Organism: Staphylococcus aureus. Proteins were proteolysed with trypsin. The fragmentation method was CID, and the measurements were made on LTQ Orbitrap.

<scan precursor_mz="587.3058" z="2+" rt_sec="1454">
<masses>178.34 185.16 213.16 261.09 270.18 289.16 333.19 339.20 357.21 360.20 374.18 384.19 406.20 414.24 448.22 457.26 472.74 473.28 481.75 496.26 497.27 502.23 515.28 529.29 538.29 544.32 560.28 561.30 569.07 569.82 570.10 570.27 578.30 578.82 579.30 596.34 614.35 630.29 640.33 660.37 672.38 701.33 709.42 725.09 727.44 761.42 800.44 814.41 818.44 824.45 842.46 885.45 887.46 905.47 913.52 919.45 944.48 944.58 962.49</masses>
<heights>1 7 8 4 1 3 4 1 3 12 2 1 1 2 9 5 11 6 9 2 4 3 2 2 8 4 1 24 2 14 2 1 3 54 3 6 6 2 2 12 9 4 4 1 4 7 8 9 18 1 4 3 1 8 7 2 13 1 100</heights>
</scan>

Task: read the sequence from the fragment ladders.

Precursor at m/z 587.3058 and 2+, hence neutral mass 1172.597 Da.

The y series is read from the C-terminus and starts from water plus a proton (19.018):
y2 289.16: +270.14 = tentatively N + R, order unknown
y3 360.20: +71.04 = A
y4 473.28: +113.08 = L/I
y5 544.32: +71.04 = A
y6 672.38: +128.06 = Q
y7 800.44: +128.06 = Q
y8 913.52: +113.08 = L/I
From the end of the y ladder to the whole peptide (MH+): 260.08 = tentatively E + M, order unknown

b ladder, starting at 1.007 for a proton, read from the N-terminus:
b2 261.09: +260.08 = tentatively E + M, order unknown
b3 374.18: +113.09 = L/I
b4 502.23: +128.05 = Q
b5 630.29: +128.06 = Q
b6 701.33: +71.04 = A
b7 814.41: +113.08 = L/I
b8 885.45: +71.04 = A
From the last b ion to the whole peptide (MH+, less water): 270.14 = tentatively N + R, order unknown

The steps fix <260.08>LQQALA<270.14>, where a mass stands for residues that they leave open. Mass does not tell L from I, so L stands for either.

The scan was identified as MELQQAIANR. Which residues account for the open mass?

260.08 = ME (calculated 260.083)
270.14 = NR (calculated 270.144)
Its calculated mass is 1172.597 Da, and the precursor gives 1172.597.

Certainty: high
Matched peaks:
261.09 → b2
289.16 → y2
360.20 → y3
374.18 → b3
457.26 → y8^2
473.28 → y4
502.23 → b4
544.32 → y5
578.30 → p-H2O^2
630.29 → b5
672.38 → y6
701.33 → b6
800.44 → y7
814.41 → b7
885.45 → b8
913.52 → y8